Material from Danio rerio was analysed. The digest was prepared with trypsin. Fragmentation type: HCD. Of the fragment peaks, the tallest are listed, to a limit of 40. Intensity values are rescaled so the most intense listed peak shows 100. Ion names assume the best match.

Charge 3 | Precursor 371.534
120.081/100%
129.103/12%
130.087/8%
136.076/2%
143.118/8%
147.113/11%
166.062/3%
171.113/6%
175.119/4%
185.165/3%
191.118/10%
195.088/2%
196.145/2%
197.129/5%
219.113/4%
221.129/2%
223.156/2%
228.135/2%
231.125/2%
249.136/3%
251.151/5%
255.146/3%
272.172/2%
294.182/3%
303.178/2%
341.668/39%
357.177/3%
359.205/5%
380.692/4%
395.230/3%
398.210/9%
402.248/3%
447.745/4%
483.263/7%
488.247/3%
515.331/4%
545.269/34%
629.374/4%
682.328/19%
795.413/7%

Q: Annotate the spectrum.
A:
y1	175.119
y2	272.172
y3	359.205
y4	488.247
y5	545.269
y6	682.328
y6 2+	341.668
y7	795.413
y7 2+	398.210
y8 2+	447.745
y9 2+	483.263
b2	219.113
y2-NH3	255.146
a2	191.118
internal AV-CO	143.118
internal AV	171.113
internal HG	195.088
internal LH-CO	223.156
internal LH	251.151
imm F	120.081

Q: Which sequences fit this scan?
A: FAVLHGESPR 0.99